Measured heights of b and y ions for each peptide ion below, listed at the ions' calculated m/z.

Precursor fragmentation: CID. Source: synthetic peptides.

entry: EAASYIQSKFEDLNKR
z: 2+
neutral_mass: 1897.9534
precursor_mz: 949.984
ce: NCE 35
mz_values: [303.214, 417.257, 522.219, 530.341, 568.807, 627.804, 632.836, 635.304, 645.368, 685.317, 689.378, 763.362, 770.910, 774.410, 798.881, 814.426, 850.394, 862.928, 885.463, 921.479, 978.489, 1049.574, 1125.557, 1136.606, 1254.600, 1264.664, 1369.627, 1377.749, 1482.711, 1540.812, 1596.754, 1627.844, 1724.849]
intensity_values: [2, 8, 5, 80, 1, 3, 3, 5, 31, 2, 23, 19, 25, 31, 1, 31, 44, 2, 30, 98, 4, 39, 12, 100, 16, 72, 53, 41, 3, 8, 3, 3, 19]
annotation: ["y2", "y3", "b5", "y4", "y9++", "b11++", "y10++", "b6", "y5", "b12++", "y11++", "b7", "y12++", "y6", "b14++", "y13++", "b8", "b15++", "y15++", "y7", "b9", "y8", "b10", "y9", "b11", "y10", "b12", "y11", "b13", "y12", "b14", "y13", "b15"]

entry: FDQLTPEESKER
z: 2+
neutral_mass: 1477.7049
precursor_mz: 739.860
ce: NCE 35
mz_values: [263.103, 391.161, 432.257, 437.717, 488.241, 504.245, 519.289, 544.783, 588.283, 605.293, 608.812, 648.331, 666.326, 777.374, 874.427, 975.474, 1088.558, 1304.600]
intensity_values: [2, 11, 2, 3, 2, 6, 6, 1, 5, 13, 22, 4, 4, 1, 100, 42, 10, 2]
annotation: ["b2", "b3", "y3", "y7++", "y8++", "b4", "y4", "y9++", "b10++", "b5", "y10++", "y5", "y11++", "y6", "y7", "y8", "y9", "b11"]

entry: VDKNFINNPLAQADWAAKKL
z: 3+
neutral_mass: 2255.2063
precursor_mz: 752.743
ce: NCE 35
mz_values: [229.124, 260.197, 343.198, 358.726, 359.200, 388.292, 451.758, 457.241, 459.329, 473.243, 515.788, 521.769, 530.366, 551.306, 578.311, 604.309, 607.848, 613.830, 656.375, 677.859, 713.378, 716.445, 717.393, 770.891, 826.960, 831.472, 863.931, 899.450, 900.494, 902.509, 934.968, 945.479, 957.515, 999.016, 1021.563, 1030.568, 1042.532, 1063.063, 1079.076, 1101.605, 1155.616, 1214.689, 1226.653, 1311.742, 1425.749, 1540.775]
intensity_values: [2, 5, 3, 7, 3, 4, 3, 9, 5, 3, 4, 21, 5, 8, 3, 10, 3, 2, 19, 5, 21, 33, 25, 32, 48, 17, 5, 7, 54, 15, 5, 11, 100, 10, 9, 12, 2, 12, 2, 19, 2, 2, 3, 4, 1, 3]
annotation: ["b4++", "y2", "b3", "y6++", "b6++", "y3", "y8++", "b4", "y4", "b8++", "y9++", "b9++", "y5", "y10++", "b10++", "b5", "y11++", "b11++", "y12++", "b12++", "b13++", "y6", "b6", "b14++", "y15++", "y7", "b15++", "b16++", "y16++", "y8", "b17++", "b8", "y17++", "b18++", "y18++", "y9", "b9", "b19++", "y19++", "y10", "b10", "y11", "b11", "y12", "b13", "b14"]

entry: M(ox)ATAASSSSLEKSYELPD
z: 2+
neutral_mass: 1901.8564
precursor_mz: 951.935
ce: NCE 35
mz_values: [344.182, 462.202, 473.224, 549.234, 634.306, 636.266, 715.827, 723.320, 780.348, 792.375, 810.330, 836.890, 851.415, 885.417, 923.414, 980.457, 1052.456, 1093.541, 1180.551, 1267.583, 1354.637, 1430.647, 1441.669, 1512.706, 1559.689, 1583.744, 1672.773]
intensity_values: [10, 3, 1, 1, 1, 3, 2, 3, 45, 4, 7, 100, 11, 14, 5, 7, 12, 4, 11, 10, 4, 9, 4, 2, 23, 2, 92]
annotation: ["y3", "b5", "y4", "b6", "y11++", "b7", "b14++", "y6", "b15++", "y15++", "b9", "b16++", "y7", "b17++", "b10", "y8", "b11", "y9", "b12", "b13", "y12", "b14", "y13", "y14", "b15", "y15", "b16"]

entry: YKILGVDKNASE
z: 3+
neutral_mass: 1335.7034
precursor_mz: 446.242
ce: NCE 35
mz_values: [148.060, 235.092, 259.670, 274.637, 288.181, 292.166, 306.130, 332.151, 337.715, 381.685, 395.229, 405.250, 410.196, 420.173, 459.276, 516.298, 518.334, 523.280, 548.267, 551.816, 575.355, 587.327, 595.332, 663.294, 674.424, 789.451, 819.384]
intensity_values: [19, 8, 1, 2, 1, 4, 1, 11, 16, 11, 14, 3, 7, 4, 2, 10, 10, 6, 9, 29, 12, 10, 100, 40, 14, 1, 1]
annotation: ["y1", "y2", "b4++", "y5++", "b5++", "b2", "y3", "y6++", "b6++", "y7++", "b7++", "b3", "y8++", "y4", "b8++", "b9++", "b4", "y10++", "y5", "b10++", "b5", "y11++", "b11++", "y6", "b6", "b7", "y8"]

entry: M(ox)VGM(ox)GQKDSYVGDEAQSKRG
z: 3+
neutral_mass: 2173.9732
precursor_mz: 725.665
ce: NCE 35
mz_values: [388.206, 447.267, 474.231, 523.765, 565.236, 575.326, 605.297, 614.770, 636.248, 646.363, 648.813, 700.795, 706.326, 770.374, 775.406, 862.914, 879.370, 890.433, 936.431, 947.454, 964.942, 966.402, 1046.522, 1129.465]
intensity_values: [25, 17, 17, 17, 17, 17, 17, 8, 8, 33, 33, 50, 33, 17, 17, 42, 17, 25, 17, 83, 100, 33, 17, 8]
annotation: ["y7++", "y4", "y9++", "y10++", "b10++", "y5", "y11++", "b11++", "b6", "y6", "y12++", "b13++", "y13++", "y14++", "y7", "y16++", "b8", "y8", "y17++", "y9", "y18++", "b9", "y10", "b10"]

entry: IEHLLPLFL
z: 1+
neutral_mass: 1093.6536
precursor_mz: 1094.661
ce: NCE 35
mz_values: [380.193, 489.307, 493.277, 602.391, 606.361, 703.414, 816.498, 852.534, 963.566, 981.577]
intensity_values: [16, 9, 26, 10, 100, 5, 18, 19, 79, 4]
annotation: ["b3", "y4", "b4", "y5", "b5", "b6", "b7", "y7", "b8", "y8"]

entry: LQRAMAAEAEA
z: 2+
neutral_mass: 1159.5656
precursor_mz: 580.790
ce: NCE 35
mz_values: [219.098, 242.150, 290.135, 398.251, 419.177, 436.226, 469.288, 471.745, 490.214, 536.266, 561.251, 600.329, 671.366, 692.292, 742.403, 763.329, 871.445, 919.430, 942.483]
intensity_values: [3, 2, 5, 4, 6, 9, 2, 30, 5, 100, 4, 9, 10, 1, 21, 2, 24, 3, 26]
annotation: ["y2", "b2", "y3", "b3", "y4", "b8++", "b4", "b9++", "y5", "b10++", "y6", "b5", "b6", "y7", "b7", "y8", "b8", "y9", "b9"]

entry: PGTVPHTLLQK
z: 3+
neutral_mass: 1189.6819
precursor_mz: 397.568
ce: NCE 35
mz_values: [147.113, 155.081, 256.129, 295.158, 345.682, 355.198, 370.227, 388.255, 402.224, 418.753, 452.250, 458.766, 468.287, 501.340, 518.811, 522.795, 547.322, 602.387, 690.357, 836.499]
intensity_values: [17, 13, 4, 57, 26, 17, 9, 22, 9, 48, 22, 22, 4, 26, 13, 26, 100, 61, 4, 13]
annotation: ["y1", "b2", "b3", "b6++", "b7++", "b4", "y6++", "y3", "b8++", "y7++", "b5", "b9++", "y8++", "y4", "y9++", "b10++", "y10++", "y5", "b7", "y7"]

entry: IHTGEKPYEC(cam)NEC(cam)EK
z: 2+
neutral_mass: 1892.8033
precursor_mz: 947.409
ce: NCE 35
mz_values: [352.198, 409.219, 538.262, 666.357, 679.272, 729.820, 763.410, 771.814, 809.835, 822.337, 839.302, 874.356, 890.867, 926.473, 968.345, 1055.516, 1131.408, 1215.546, 1228.461, 1329.589, 1356.556, 1458.632, 1542.620, 1618.662, 1643.668, 1747.705]
intensity_values: [2, 2, 13, 16, 4, 2, 3, 6, 4, 51, 21, 15, 14, 12, 8, 6, 4, 4, 100, 4, 13, 8, 21, 1, 22, 2]
annotation: ["b3", "b4", "b5", "b6", "y5", "b12++", "b7", "y12++", "b13++", "y13++", "y6", "b14++", "y14++", "b8", "y7", "b9", "y8", "b10", "y9", "b11", "y10", "b12", "y12", "b13", "y13", "b14"]

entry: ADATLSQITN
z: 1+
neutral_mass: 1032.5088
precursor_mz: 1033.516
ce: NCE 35
mz_values: [472.240, 475.251, 559.272, 562.283, 675.367, 687.331, 776.415, 800.415, 847.452, 901.463, 962.479]
intensity_values: [6, 4, 2, 8, 4, 30, 6, 100, 3, 38, 3]
annotation: ["b5", "y4", "b6", "y5", "y6", "b7", "y7", "b8", "y8", "b9", "y9"]

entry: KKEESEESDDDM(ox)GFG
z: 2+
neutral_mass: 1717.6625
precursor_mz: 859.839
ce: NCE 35
mz_values: [386.240, 427.165, 515.282, 542.192, 602.314, 657.218, 720.278, 731.357, 748.788, 772.245, 795.791, 822.323, 947.432, 988.320, 1062.459, 1117.363, 1177.485, 1204.395, 1292.512, 1333.437, 1462.480]
intensity_values: [4, 15, 6, 17, 8, 13, 21, 66, 26, 13, 28, 100, 11, 6, 23, 4, 30, 4, 38, 2, 2]
annotation: ["b3", "y4", "b4", "y5", "b5", "y6", "b12++", "b6", "b13++", "y7", "y14++", "b14++", "b8", "y9", "b9", "y10", "b10", "y11", "b11", "y12", "y13"]

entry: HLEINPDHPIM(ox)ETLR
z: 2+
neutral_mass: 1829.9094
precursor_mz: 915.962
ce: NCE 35
mz_values: [380.193, 389.251, 493.277, 518.293, 607.320, 612.806, 665.329, 669.827, 704.373, 726.369, 772.364, 778.413, 790.891, 819.400, 847.433, 875.466, 956.458, 1012.524, 1127.551, 1166.595, 1224.604, 1313.631, 1338.647, 1442.673, 1451.731, 1580.774, 1656.805]
intensity_values: [10, 13, 29, 16, 71, 10, 6, 6, 6, 10, 13, 3, 42, 84, 19, 94, 42, 100, 6, 13, 94, 10, 39, 10, 16, 13, 3]
annotation: ["b3", "y3", "b4", "y4", "b5", "y10++", "y5", "y11++", "b6", "y12++", "b13++", "y6", "y13++", "b7", "y14++", "y7", "b8", "y8", "y9", "b10", "y10", "b11", "y11", "b12", "y12", "y13", "b14"]